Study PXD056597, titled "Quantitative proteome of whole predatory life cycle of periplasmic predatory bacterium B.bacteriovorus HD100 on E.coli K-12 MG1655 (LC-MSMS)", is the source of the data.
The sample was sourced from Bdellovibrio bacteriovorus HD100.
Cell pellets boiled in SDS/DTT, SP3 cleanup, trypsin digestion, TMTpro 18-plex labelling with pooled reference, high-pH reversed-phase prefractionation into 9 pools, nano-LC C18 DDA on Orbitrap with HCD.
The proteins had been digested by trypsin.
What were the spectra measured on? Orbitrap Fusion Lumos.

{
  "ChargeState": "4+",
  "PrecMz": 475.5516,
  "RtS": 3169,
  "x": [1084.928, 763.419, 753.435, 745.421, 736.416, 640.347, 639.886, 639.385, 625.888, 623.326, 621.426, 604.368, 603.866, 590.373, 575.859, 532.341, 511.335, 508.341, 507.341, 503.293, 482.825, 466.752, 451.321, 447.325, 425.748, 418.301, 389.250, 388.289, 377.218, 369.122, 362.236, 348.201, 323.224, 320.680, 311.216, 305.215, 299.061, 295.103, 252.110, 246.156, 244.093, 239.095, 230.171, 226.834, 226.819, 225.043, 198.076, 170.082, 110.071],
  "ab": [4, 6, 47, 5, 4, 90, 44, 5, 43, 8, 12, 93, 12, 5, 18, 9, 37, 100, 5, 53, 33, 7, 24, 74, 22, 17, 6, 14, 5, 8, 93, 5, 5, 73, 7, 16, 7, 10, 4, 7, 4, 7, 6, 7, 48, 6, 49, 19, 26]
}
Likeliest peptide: [TMTpro]-INK[TMTpro]GEGALGK[TMTpro]
Chance of being right: 60%
Other contenders: [TMTpro]-INK[TMTpro]GEGAIGK[TMTpro] (confidence 35%)
Precursor neutral mass: 1898.177 Da
Explained peaks for the first candidate:
244.093: internal GEG
305.215: whole tag
311.216: y3^2+
418.301: b1
451.321: y1
482.825: b3^2+
508.341: y2
511.335: b4^2+
532.341: b2
575.859: b5^2+
604.368: b6^2+
621.426: y3
639.886: b7^2+